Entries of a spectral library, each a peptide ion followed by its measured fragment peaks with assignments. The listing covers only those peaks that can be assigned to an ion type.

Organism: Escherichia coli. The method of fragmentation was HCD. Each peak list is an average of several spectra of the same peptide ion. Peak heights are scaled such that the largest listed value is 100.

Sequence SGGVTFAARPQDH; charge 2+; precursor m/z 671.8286
1187.582, 13 = b12
1042.507, 100 = y9
941.455, 58 = y8
847.433, 11 = b9
794.387, 58 = y7
723.353, 23 = y6
662.823, 12 = precursor-H2O(2+)
652.321, 12 = y5
521.757, 58 = y9(2+)
496.218, 15 = y4
301.154, 15 = b4
273.157, 62 = a4
271.104, 9 = y2
202.083, 66 = b3
201.123, 9 = internal VT
156.077, 60 = y1
145.061, 11 = b2
110.072, 11 = immonium H
Certainty: 99%

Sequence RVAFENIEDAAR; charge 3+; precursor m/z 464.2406
717.368, 100 = b6
700.342, 10 = b6-NH3
689.371, 17 = a6
674.346, 13 = y6
603.325, 54 = b5
575.330, 12 = a5
561.263, 98 = y5
543.251, 23 = y5-H2O
474.282, 64 = b4
446.289, 15 = a4
432.220, 81 = y4
327.213, 36 = b3
317.193, 71 = y3
246.156, 16 = y2
229.130, 11 = y2-NH3
175.119, 65 = y1
171.113, 19 = internal VA
158.092, 21 = y1-NH3
143.118, 32 = internal VA-CO
120.081, 85 = b2-NH3(2+)
102.055, 47 = immonium E
Certainty: 99%

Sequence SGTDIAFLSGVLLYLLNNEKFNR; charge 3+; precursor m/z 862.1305
1779.997, 15 = y15
1692.956, 11 = y14
1536.867, 48 = y12
1423.779, 58 = y11
1310.697, 100 = y10
1293.669, 14 = y10-NH3
1147.631, 67 = y9
1056.093, 40 = y18(2+)
1034.545, 66 = y8
1020.575, 32 = y17(2+)
947.041, 26 = y16(2+)
921.460, 53 = y7
890.497, 35 = y15(2+)
846.981, 18 = y14(2+)
807.416, 16 = y6
768.935, 16 = y12(2+)
564.330, 16 = y4
545.262, 14 = b6
527.249, 17 = b6-H2O
474.223, 18 = b5
456.212, 18 = b5-H2O
446.228, 30 = a5
436.233, 16 = y3
361.138, 72 = b4
343.127, 42 = b4-H2O
246.111, 17 = b3
244.131, 36 = internal SGV
228.100, 13 = b3-H2O
219.115, 12 = internal AF
217.083, 11 = internal TD
201.125, 18 = internal LS
199.073, 13 = internal TD-H2O
Certainty: 99%

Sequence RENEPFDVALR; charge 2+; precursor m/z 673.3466
1189.588, 11 = y10
1060.543, 11 = y9
1058.489, 13 = b9
888.385, 72 = b7
871.359, 23 = b7-NH3
817.458, 32 = y7
664.834, 45 = precursor-NH3(2+)
529.237, 30 = b4
512.210, 12 = b4-NH3
501.243, 16 = a4
458.309, 63 = y4
360.156, 18 = internal PFD
286.143, 12 = internal DVA
271.177, 17 = y2-NH3
175.119, 100 = y1
171.113, 26 = internal VA
158.093, 19 = y1-NH3
143.118, 23 = internal VA-CO
120.081, 44 = immonium F
112.087, 16 = immonium R-NH3
102.055, 13 = immonium E
Certainty: 99%

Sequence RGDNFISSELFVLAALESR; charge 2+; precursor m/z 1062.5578
1968.013, 7 = y18
1862.974, 16 = b17
1795.969, 23 = y16
1549.800, 6 = b14
1478.766, 5 = b13
1421.759, 12 = y13
1365.683, 10 = b12
1266.616, 10 = b11
1118.660, 10 = y10
1054.051, 100 = precursor-NH3(2+)
1053.558, 26 = precursor-H2O(2+)
1006.462, 12 = b9
775.403, 5 = b14(2+)
759.435, 5 = y7
739.887, 5 = b13(2+)
703.352, 6 = b6
683.346, 12 = b12(2+)
633.811, 9 = b11(2+)
575.318, 6 = y5
560.276, 8 = b10(2+)
443.200, 6 = b4
329.157, 54 = b3
262.152, 50 = y2
245.127, 9 = y2-NH3
175.120, 29 = y1
158.093, 6 = y1-NH3
157.109, 7 = y1-H2O
Certainty: 99%